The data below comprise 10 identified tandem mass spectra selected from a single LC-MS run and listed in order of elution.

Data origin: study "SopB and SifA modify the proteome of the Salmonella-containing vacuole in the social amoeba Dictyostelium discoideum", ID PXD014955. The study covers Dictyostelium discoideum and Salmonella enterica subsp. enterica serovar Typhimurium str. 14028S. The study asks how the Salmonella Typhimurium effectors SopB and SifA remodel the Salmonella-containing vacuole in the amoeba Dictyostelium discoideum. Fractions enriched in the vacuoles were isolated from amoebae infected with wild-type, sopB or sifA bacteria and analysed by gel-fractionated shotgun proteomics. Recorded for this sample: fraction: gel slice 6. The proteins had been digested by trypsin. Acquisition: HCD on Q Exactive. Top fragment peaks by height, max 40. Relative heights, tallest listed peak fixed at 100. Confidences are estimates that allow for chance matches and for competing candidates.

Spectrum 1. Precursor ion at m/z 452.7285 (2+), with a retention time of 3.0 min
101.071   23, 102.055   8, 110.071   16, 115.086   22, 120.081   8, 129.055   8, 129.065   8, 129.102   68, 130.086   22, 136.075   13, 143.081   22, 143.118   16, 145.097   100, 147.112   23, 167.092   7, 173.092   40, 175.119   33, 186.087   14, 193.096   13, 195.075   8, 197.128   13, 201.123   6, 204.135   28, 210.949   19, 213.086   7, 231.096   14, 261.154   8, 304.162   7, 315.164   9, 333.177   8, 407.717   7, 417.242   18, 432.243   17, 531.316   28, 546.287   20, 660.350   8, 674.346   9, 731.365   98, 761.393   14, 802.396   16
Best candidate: TAGQELER via the M+1 peak - 90%
Molecular formula: C36H62N12O15
Intensity explained: 48%
Observed mass: 903.442 Da (M+1 peak)
Peak identities: immonium Q 101.071 | immonium E 102.055 | int(AG) 129.065 | a2 145.097 | b2 173.092 | y1 175.119 | int(GQ) 186.087 | y2 304.162 | y3 417.242 | y4 546.287 | y5 674.346 | y6 731.365 | y7 802.396

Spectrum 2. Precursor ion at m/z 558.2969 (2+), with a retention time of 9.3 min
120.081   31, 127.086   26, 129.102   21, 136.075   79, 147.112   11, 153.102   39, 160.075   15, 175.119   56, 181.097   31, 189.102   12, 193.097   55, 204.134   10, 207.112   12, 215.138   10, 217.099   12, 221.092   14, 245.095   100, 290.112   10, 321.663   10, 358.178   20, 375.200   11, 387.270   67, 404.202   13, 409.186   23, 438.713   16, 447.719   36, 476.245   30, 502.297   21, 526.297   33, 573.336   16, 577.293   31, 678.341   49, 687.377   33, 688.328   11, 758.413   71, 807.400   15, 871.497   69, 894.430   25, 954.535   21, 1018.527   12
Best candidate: PM[+15.9949]IANADIVR - 99%
Molecular formula: C47H82N14O15S
Intensity explained: 48%
Observed mass: 1114.579 Da
Peak identities: y1 175.119 | b2-CH4SO 181.097 | a2 217.099 | b2 245.095 | b3 358.178 | y3 387.270 | y4 502.297 | p-CH4SO^2 526.297 | y5 573.336 | y6 687.377 | y7 758.413 | y8 871.497 | y9-CH4SO 954.535 | y9 1018.527

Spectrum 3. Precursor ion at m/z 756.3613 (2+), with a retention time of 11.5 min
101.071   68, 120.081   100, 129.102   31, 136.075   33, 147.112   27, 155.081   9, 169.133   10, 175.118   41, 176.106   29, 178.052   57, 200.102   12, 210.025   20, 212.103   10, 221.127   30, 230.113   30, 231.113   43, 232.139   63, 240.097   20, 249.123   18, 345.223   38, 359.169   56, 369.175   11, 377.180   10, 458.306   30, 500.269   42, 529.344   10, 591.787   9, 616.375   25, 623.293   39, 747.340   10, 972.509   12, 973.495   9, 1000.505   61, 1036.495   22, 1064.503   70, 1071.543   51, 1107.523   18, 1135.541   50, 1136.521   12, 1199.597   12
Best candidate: FTQAGS[+27.9949]EM[+15.9949]SALLGR - 85%
Molecular formula: C63H102N18O23S
Intensity explained: 70%
Observed mass: 1510.708 Da
Peak identities: immonium Q 101.071 | immonium F 120.081 | y1 175.118 | int(QA) 200.102 | int(TQ-H2O) 212.103 | a2 221.127 | int(TQ) 230.113 | b2-H2O 231.113 | y2 232.139 | b2 249.123 | y3 345.223 | b3-H2O 359.169 | b3 377.180 | y4 458.306 | y5 529.344 | y6 616.375 | y12-H2O^2 623.293 | y10-CH4SO 1000.505 | y10 1064.503 | y11-CH4SO 1071.543 | y11 1135.541 | y12-CH4SO 1199.597

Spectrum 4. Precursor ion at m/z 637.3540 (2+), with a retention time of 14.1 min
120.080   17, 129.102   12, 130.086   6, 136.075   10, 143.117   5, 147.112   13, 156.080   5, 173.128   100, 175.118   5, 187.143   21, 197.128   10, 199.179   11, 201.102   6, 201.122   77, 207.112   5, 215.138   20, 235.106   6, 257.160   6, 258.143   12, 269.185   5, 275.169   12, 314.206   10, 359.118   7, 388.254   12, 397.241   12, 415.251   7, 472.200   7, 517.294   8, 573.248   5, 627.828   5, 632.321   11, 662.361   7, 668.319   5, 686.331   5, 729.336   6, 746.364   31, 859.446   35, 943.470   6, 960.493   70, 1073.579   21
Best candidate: SLITLNDELQK - 99%
Molecular formula: C55H96N14O20
Intensity explained: 84%
Observed mass: 1272.693 Da
Peak identities: y1-H2O 129.102 | y1-NH3 130.086 | y1 147.112 | a2 173.128 | int(IT-CO) 187.143 | int(IT-H2O) 197.128 | b2 201.122 | int(IT) 215.138 | y2-H2O 257.160 | y2-NH3 258.143 | y2 275.169 | b3 314.206 | int(NDE) 359.118 | y3 388.254 | b4-H2O 397.241 | b4 415.251 | int(LNDE) 472.200 | y4 517.294 | y5 632.321 | y6-NH3 729.336 | y6 746.364 | y7 859.446 | y8-NH3 943.470 | y8 960.493 | y9 1073.579

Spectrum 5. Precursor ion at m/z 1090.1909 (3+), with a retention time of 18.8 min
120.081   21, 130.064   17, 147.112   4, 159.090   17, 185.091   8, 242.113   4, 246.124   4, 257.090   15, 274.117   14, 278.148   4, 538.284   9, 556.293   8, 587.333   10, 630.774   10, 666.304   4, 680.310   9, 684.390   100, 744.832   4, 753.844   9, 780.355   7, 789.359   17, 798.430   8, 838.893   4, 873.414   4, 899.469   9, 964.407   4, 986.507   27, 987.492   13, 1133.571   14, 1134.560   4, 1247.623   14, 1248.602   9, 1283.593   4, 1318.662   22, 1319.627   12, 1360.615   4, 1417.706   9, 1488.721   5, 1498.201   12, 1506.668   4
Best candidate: WSPSGSTLAYSSHDGVFAVANFSTNPPTIEK via the M+1 peak - 85%
Molecular formula: C147H215N37O48
Intensity explained: 64%
Observed mass: 3267.551 Da (M+1 peak)
Peak identities: immonium F 120.081 | y1 147.112 | immonium W 159.090 | int(SP) 185.091 | int(PSG) 242.113 | a2 246.124 | b2 274.117 | int(PPTIE) 538.284 | y5 587.333 | y6 684.390 | y7 798.430 | y8 899.469 | y9 986.507 | y10 1133.571 | y11 1247.623 | b25-H2O^2 1283.593 | y12 1318.662 | y13 1417.706 | y29-H2O^2 1488.721

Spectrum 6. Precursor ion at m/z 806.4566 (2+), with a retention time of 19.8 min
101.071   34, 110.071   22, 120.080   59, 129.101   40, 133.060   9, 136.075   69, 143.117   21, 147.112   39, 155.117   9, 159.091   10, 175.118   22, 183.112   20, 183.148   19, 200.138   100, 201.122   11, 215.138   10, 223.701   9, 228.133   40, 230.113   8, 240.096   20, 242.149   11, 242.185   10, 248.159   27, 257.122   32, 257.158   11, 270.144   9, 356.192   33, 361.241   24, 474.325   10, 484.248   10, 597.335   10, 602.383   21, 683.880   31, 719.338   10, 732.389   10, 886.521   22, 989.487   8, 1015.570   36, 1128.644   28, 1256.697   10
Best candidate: NIQQIQ[+0.9840]NAVQILTK - 98%
Molecular formula: C70H122N20O23
Intensity explained: 61%
Observed mass: 1610.899 Da
Peak identities: immonium Q 101.071 | y1-H2O 129.101 | y1 147.112 | a2 200.138 | int(LT) 215.138 | b2 228.133 | int(IQ) 242.149 | y2 248.159 | int(QQ) 257.122 | b3 356.192 | y3 361.241 | y4 474.325 | b4 484.248 | b5 597.335 | y5 602.383 | y12-H2O^2 683.880 | y8 886.521 | y9 1015.570 | y10 1128.644 | y11 1256.697

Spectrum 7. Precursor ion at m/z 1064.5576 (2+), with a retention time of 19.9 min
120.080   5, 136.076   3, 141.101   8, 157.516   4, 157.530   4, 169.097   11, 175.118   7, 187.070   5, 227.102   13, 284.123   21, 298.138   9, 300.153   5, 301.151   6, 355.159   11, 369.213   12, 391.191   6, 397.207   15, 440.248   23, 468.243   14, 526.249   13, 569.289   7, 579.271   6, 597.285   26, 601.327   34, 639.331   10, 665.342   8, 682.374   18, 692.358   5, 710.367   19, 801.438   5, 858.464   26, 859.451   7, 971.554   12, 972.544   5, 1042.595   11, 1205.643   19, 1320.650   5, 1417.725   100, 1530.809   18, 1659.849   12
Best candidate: APEGIELPDYAIGSIPISER via the M+1 peak - 99%
Molecular formula: C95H151N23O32
Intensity explained: 88%
Observed mass: 2127.101 Da (M+1 peak)
Peak identities: immonium Y 136.076 | a2 141.101 | b2 169.097 | y1 175.118 | int(EG) 187.070 | int(PE) 227.102 | int(PEG) 284.123 | b3 298.138 | int(EGI) 300.153 | b4 355.159 | y3 391.191 | int(PEGI) 397.207 | a5 440.248 | b5 468.243 | int(PEGIE) 526.249 | a6 569.289 | b6-H2O 579.271 | b6 597.285 | y5 601.327 | int(PEGIEL) 639.331 | a7 682.374 | b7-H2O 692.358 | b7 710.367 | y7 801.438 | y8 858.464 | y9 971.554 | y11 1205.643 | y13 1417.725 | y14 1530.809 | y15 1659.849

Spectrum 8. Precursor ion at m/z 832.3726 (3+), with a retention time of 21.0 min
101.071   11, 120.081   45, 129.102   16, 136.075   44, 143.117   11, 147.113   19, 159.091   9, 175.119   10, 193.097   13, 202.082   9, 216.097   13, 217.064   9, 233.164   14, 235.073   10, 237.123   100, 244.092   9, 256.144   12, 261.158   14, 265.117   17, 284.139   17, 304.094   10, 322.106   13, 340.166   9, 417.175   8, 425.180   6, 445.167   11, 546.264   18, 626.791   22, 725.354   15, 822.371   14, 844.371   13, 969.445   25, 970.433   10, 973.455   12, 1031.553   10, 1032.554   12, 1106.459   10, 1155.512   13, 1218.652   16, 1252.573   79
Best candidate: TYSNNEVSM[+15.9949]SIPWFFEHFDK via the M+1 peak - 90%
Molecular formula: C115H156N26O35S
Intensity explained: 75%
Observed mass: 2494.096 Da (M+1 peak)
Peak identities: immonium F 120.081 | y1-H2O 129.102 | immonium Y 136.075 | y1 147.113 | immonium W 159.091 | int(SN) 202.082 | int(NE-CO) 216.097 | int(SM[+15.9949]-H2O) 217.064 | int(SM[+15.9949]) 235.073 | a2 237.123 | int(NE) 244.092 | int(PW-CO) 256.144 | b2 265.117 | int(PW) 284.139 | int(SM[+15.9949]S-H2O) 304.094 | int(SM[+15.9949]S) 322.106 | int(SNNE) 445.167 | y4 546.264 | y9^2 626.791 | y6 822.371 | int(PWFFEH) 844.371 | y7 969.445 | y8 1155.512 | y9 1252.573

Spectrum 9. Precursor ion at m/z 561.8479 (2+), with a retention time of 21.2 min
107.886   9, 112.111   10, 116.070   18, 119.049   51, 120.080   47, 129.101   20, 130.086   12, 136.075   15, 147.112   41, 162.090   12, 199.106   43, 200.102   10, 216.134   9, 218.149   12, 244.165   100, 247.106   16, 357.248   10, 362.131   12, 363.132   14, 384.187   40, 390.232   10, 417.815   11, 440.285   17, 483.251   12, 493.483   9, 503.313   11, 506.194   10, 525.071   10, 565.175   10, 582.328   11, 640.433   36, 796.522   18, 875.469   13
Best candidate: [+27.9949]-VAQGVVALIPK - 90%
Molecular formula: C52H91N13O14
Intensity explained: 52%
Observed mass: 1121.681 Da
Peak identities: y1-H2O 129.101 | y1-NH3 130.086 | y1 147.112 | b2 199.106 | int(AQ) 200.102 | y2 244.165 | y3 357.248 | b4 384.187 | b5 483.251 | b6 582.328 | y6 640.433 | y8 796.522

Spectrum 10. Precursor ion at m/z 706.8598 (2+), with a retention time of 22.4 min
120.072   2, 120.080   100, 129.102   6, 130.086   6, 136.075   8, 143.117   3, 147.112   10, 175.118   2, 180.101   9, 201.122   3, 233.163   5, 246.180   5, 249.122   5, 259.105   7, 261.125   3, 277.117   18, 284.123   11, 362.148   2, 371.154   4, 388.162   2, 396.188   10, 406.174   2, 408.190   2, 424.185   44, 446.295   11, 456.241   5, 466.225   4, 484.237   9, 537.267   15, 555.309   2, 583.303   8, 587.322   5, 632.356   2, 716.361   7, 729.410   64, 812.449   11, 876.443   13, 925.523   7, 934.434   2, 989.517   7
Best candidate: [+27.9949]-TFFLM[+15.9949]PGESLVK - 90%
Molecular formula: C66H101N13O19S
Intensity explained: 85%
Observed mass: 1411.705 Da
Peak identities: immonium F 120.080 | y1-H2O 129.102 | y1-NH3 130.086 | y1 147.112 | int(SL) 201.122 | y2 246.180 | a2 249.122 | b2-H2O 259.105 | int(LM[+15.9949]) 261.125 | b2 277.117 | int(PGE) 284.123 | int(PGES) 371.154 | a3 396.188 | b3-H2O 406.174 | int(FLM[+15.9949]) 408.190 | b3 424.185 | y4 446.295 | int(PGESL) 484.237 | b4 537.267 | int(PGESLV) 583.303 | y6 632.356 | y7 729.410 | y8-CH4SO 812.449 | y8 876.443 | y9-CH4SO 925.523